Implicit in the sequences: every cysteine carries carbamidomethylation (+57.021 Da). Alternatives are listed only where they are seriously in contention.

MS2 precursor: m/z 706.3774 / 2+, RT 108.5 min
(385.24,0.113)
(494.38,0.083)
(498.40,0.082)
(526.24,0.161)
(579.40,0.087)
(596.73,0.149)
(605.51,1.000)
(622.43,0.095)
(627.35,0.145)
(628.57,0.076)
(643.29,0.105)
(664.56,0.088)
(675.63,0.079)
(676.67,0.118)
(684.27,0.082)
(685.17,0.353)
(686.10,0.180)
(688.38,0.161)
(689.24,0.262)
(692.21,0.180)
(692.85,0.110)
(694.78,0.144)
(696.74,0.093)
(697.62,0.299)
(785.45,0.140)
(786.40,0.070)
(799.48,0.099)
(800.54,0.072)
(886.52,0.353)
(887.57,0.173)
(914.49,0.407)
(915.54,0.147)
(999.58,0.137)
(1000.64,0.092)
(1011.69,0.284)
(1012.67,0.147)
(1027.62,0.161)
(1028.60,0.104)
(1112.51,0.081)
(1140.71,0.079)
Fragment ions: [(385.24, "a4"), (494.38, "y4"), (498.40, "a5"), (526.24, "b5"), (605.51, "y10 2+"), (622.43, "y5"), (627.35, "b6"), (697.62, "parent-H2O 2+"), (785.45, "y6"), (786.40, "y6 isotope"), (886.52, "y7"), (887.57, "y7 isotope"), (999.58, "y8"), (1000.64, "y8 isotope"), (1112.51, "y9")]
Candidates: {"SDPLLTYQAYLK": "99%"}
Explained intensity: 45%; Bonds covered: 7 of 11; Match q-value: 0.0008; Protein match: 2-oxoisovalerate dehydrogenase subunit alpha (bfmBAA, P37940); Residues: 273-284; Residues whose order the peaks leave open: S1-D2, A9-K12

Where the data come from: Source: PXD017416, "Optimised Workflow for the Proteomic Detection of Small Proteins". Source organism: Bacillus subtilis subsp. subtilis str. 168. Recorded for this sample: strain: 168 trp+; material: cells; extract: Lys-C digest; method: LTQ Orbitrap Elite, CID. For these spectra the fragmentation method was CID. Fragments were measured at unit resolution, so match them within 0.5 m/z.